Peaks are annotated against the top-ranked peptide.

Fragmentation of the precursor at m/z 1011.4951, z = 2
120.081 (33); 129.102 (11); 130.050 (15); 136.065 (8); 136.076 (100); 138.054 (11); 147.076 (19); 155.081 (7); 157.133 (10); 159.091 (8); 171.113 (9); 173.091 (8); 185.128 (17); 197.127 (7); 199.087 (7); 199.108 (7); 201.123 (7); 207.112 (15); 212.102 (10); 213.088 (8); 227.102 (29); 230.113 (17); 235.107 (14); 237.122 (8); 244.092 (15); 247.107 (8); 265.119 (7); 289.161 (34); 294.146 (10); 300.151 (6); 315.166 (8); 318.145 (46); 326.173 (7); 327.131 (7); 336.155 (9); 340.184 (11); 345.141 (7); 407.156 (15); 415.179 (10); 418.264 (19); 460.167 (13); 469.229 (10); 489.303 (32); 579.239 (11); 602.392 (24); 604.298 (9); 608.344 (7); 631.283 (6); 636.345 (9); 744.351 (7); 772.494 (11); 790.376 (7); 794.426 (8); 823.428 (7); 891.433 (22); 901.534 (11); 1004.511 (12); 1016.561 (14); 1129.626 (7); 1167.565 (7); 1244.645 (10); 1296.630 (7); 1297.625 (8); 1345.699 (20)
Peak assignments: 289.161 (y(2) +NR) | 604.298 (y(5) +TVD) | 790.376 (y(6) +W) | 891.433 (y(7) +T) | 1004.511 (y(8) +I) | 1167.565 (y(9) +Y) | 1296.630 (y(10) +E) | 185.128 (b(2) +IA) | 157.133 (a(2)) | 340.184 (PEL internal) | 469.229 (PELE internal) | 136.076 (imm. Y) | 159.091 (imm. W) | 1297.625 (y(10) iso1)
Sequence: IASDPELEYITWTVDNR
P(correct): 0.99
PTMs: none
Chemical formula: C90H136N22O31
Monoisotopic mass: 2020.9742 Da
Share of listed intensity explained: 30%
Precursor neutral mass: 2020.976 Da
Specificity: one end was not made by the enzyme
Order not shown by the fragments: I1-A2, S3-L7, T13-D15, N16-R17

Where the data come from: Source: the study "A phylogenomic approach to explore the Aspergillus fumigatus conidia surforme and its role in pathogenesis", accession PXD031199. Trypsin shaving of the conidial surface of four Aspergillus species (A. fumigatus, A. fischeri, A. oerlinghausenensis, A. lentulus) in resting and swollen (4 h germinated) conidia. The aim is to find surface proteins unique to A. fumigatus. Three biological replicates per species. The sample: material: conidial surface peptides (trypsin shaving); medium: potato dextrose agar. Peptides were produced with trypsin as the protease. Data acquired on Q Exactive HF.